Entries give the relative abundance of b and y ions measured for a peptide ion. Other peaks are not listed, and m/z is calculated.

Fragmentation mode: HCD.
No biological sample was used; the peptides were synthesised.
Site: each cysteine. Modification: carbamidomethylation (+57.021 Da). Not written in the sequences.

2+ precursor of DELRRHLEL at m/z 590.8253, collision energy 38
- 132.102:115 "y1"
- 245.077:333 "b2"
- 261.145:115 "y2"
- 335.685:115 "b5++"
- 358.161:57 "b3"
- 404.215:184 "b6++"
- 412.248:758 "y6++"
- 460.757:103 "b7++"
- 468.791:999 "y7++"
- 511.287:368 "y4"
- 514.262:80 "b4"
- 525.278:368 "b8++"
- 533.312:873 "y8++"
- 667.389:161 "y5"
- 670.363:126 "b5"

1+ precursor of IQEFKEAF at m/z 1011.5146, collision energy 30
- 166.086:60 "y1"
- 242.150:669 "b2"
- 371.193:999 "b3"
- 494.261:400 "y4"
- 518.261:210 "b4"
- 641.329:200 "y5"
- 646.356:80 "b5"
- 770.372:80 "y6"
- 775.398:579 "b6"
- 846.436:390 "b7"

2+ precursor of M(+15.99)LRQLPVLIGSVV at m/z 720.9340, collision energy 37
- 118.086:20 "y1"
- 217.155:160 "y2"
- 361.208:10 "y4"
- 378.215:569 "b6++"
- 417.228:30 "b3"
- 427.749:360 "b7++"
- 474.292:20 "y5"
- 484.292:330 "b8++"
- 540.834:30 "b9++"
- 545.286:50 "b4"
- 569.344:20 "b10++"
- 658.370:380 "b5"
- 854.492:929 "b7"
- 967.576:999 "b8"
- 1080.660:70 "b9"
- 1137.681:40 "b10"
- 1224.713:40 "b11"

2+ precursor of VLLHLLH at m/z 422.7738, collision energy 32
- 156.077:999 "y1"
- 213.160:769 "b2"
- 260.156:739 "y4++"
- 269.161:619 "y2"
- 316.698:430 "y5++"
- 326.244:30 "b3"
- 373.240:350 "y6++"
- 382.245:519 "y3"
- 463.303:120 "b4"
- 519.304:699 "y4"
- 576.387:120 "b5"
- 632.388:509 "y5"
- 689.471:20 "b6"
- 745.472:120 "y6"

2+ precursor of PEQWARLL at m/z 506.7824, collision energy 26
- 132.102:110 "y1"
- 227.103:609 "b2"
- 245.186:60 "y2"
- 355.161:350 "b3"
- 384.693:110 "b6++"
- 393.735:30 "y6++"
- 401.287:100 "y3"
- 441.235:150 "b7++"
- 472.324:230 "y4"
- 541.241:50 "b4"
- 658.404:649 "y5"
- 786.462:999 "y6"
- 881.463:50 "b7"
- 915.505:559 "y7"

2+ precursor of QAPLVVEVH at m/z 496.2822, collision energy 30
- 156.077:599 "y1"
- 200.103:300 "b2"
- 255.145:280 "y2"
- 297.156:20 "b3"
- 384.188:210 "y3"
- 396.734:999 "y7++"
- 432.253:30 "y8++"
- 483.256:529 "y4"
- 582.325:569 "y5"
- 695.409:200 "y6"
- 792.461:739 "y7"
- 863.499:20 "y8"

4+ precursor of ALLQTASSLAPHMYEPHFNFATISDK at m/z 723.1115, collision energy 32
- 147.113:160 "y1"
- 185.128:999 "b2"
- 262.140:130 "y2"
- 298.213:230 "b3"
- 349.172:260 "y3"
- 426.271:30 "b4"
- 462.256:90 "y4"
- 527.319:30 "b5"
- 563.304:130 "y5"
- 590.293:140 "y10++"
- 612.951:80 "y15+++"
- 634.341:120 "y6"
- 638.820:619 "y11++"
- 645.302:240 "y16+++"
- 668.981:70 "y17+++"
- 703.341:10 "y12++"
- 706.675:20 "y18+++"
- 735.686:70 "y19+++"
- 764.697:140 "y20+++"
- 781.409:110 "y7"
- 784.873:50 "y13++"
- 788.376:100 "y21+++"
- 822.058:160 "y22+++"
- 850.393:150 "y14++"
- 864.744:10 "y23+++"
- 895.452:180 "y8"
- 918.922:140 "y15++"
- 967.449:699 "y16++"
- 1002.967:180 "y17++"
- 1042.520:220 "y9"
- 1059.509:80 "y18++"
- 1103.025:80 "y19++"
- 1146.541:120 "y20++"
- 1179.579:40 "y10"
- 1182.060:60 "y21++"
- 1232.584:70 "y22++"
- 1276.632:240 "y11"
- 1405.675:40 "y12"
- 1568.738:70 "y13"
- 1699.778:40 "y14"
- 1933.890:20 "y16"

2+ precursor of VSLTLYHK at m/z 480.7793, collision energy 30
- 147.113:410 "y1"
- 187.108:440 "b2"
- 284.172:519 "y2"
- 331.187:50 "y5++"
- 387.729:180 "y6++"
- 401.239:20 "b4"
- 431.245:280 "y7++"
- 447.235:360 "y3"
- 560.319:320 "y4"
- 661.367:899 "y5"
- 774.451:649 "y6"
- 814.446:50 "b7"
- 861.483:999 "y7"